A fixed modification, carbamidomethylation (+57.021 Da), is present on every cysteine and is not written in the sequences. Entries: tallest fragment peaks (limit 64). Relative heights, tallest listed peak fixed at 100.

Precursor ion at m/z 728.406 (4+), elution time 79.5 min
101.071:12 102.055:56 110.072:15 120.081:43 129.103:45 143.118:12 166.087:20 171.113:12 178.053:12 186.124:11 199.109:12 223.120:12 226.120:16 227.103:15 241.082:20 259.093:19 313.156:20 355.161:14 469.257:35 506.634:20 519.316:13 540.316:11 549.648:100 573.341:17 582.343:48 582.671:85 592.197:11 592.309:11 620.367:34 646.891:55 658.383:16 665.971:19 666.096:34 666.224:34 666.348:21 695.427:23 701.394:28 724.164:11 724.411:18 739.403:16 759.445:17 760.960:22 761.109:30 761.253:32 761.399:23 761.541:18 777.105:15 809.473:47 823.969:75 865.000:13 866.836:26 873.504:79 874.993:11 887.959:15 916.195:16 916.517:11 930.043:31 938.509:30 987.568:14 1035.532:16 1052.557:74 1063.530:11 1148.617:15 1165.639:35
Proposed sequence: RPKHPIKHQGLPQEVLNENLLRFF (prob. 0.90)
Mods: none; Molecular formula: C134H212N40O33; Calculated mass: 2909.6140 Da; Bond coverage: 13 of 23; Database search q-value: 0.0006; Protein: Alpha-S1-casein (CSN1S1, P02662); Location: 16-39; Species: Bos taurus; Order not fixed by the main ion series: R1-H4, P5-L11, P12-Q13
Peak labels: 549.648 (b14³⁺), 582.671 (b15³⁺), 873.504 (b15²⁺), 823.969 (b14²⁺), 1052.557 (y8), 102.055 (E immonium), 646.891 (b11²⁺), 582.343 (y4), 809.473 (y6), 120.081 (F immonium), 1165.639 (y9), 469.257 (y3), 620.367 (b16³⁺), 930.043 (b16²⁺), 938.509 (y7), 701.394 (b18³⁺), 866.836 (b22³⁺), 695.427 (y5), 313.156 (y2), 506.634 (b13³⁺), 166.087 (y1), 759.445 (b13²⁺), 739.403 (b19³⁺), 226.120 (int(PQ)), 658.383 (b17³⁺), 1035.532 (y8-NH3), 1148.617 (y9-NH3), 777.105 (b20³⁺), 110.072 (H immonium), 355.161 (int(PQE)), 519.316 (b4), 143.118 (int(GL-CO)), 101.071 (Q immonium), 171.113 (int(GL))

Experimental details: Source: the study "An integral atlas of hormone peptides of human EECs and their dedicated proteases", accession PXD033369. Origin (species): Homo sapiens. The sample: genotype: CPE knockout. Undigested sample; no protease applied. Acquisition instrument: Orbitrap Exploris 480.